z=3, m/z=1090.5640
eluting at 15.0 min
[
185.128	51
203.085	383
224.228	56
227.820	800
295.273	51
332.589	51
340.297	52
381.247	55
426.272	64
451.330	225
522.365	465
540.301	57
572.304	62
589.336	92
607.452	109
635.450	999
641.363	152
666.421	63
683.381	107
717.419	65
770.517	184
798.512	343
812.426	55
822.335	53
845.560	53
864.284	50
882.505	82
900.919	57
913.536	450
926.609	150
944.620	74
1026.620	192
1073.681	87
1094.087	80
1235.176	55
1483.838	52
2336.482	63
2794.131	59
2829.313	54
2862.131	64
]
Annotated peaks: y7 at 717.419; y9 at 913.536; y10 at 1026.620; y14 at 1483.838; b2 at 185.128; y13-NH3^2 at 683.381
Top hit: IAFTGSTAVGQMIM(+15.99)QYATENIIPVTLELGGK 0.30; alternatively IAFTGSTAVGQM(+15.99)IMQYATENIIPVTLELGGK 0.30; alternatively other 0.40
Observed mass: 3268.670 Da

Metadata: Proteolysis was carried out with trypsin. Spectrometer: Orbitrap Exploris 240.